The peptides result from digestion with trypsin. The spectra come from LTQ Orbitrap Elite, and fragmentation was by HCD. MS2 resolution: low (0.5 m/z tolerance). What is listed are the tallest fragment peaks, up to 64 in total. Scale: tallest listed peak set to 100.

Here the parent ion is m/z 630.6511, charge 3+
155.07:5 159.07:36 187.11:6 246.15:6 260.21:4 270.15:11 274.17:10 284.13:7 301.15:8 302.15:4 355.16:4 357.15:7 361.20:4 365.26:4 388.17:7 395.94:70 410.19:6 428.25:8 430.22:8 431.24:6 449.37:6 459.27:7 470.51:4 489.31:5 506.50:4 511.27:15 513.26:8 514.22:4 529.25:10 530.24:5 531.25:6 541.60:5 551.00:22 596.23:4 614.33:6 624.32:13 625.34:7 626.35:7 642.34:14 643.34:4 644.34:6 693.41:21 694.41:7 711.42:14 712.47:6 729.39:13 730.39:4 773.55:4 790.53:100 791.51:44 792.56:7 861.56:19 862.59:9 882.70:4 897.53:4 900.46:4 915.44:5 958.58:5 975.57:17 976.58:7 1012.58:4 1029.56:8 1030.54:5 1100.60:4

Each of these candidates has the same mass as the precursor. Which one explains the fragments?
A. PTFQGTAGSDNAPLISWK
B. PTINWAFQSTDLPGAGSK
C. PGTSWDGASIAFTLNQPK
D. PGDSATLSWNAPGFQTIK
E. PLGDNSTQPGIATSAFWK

D, peptide PGDSATLSWNAPGFQTIK.

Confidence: confident
Fragment ions:
260.21 y2
361.20 y3
489.31 y4
693.41 y6
790.53 y7
395.94 y7(2+)
861.56 y8
975.57 y9
155.07 b2
270.15 b3
357.15 b4
428.25 b5
529.25 b6
642.34 b7
729.39 b8
915.44 b9
1029.56 b10
1100.60 b11
551.00 b11(2+)
958.58 y9-NH3
410.19 b5-H2O
511.27 b6-H2O
624.32 b7-H2O
711.42 b8-H2O
614.33 a7
159.07 imm(W)
530.24 b6+i
625.34 b7-H2O+i
643.34 b7+i
694.41 y6+i
712.47 b8-H2O+i
730.39 b8+i
791.51 y7+i
862.59 y8+i
976.58 y9+i
1030.54 b10+i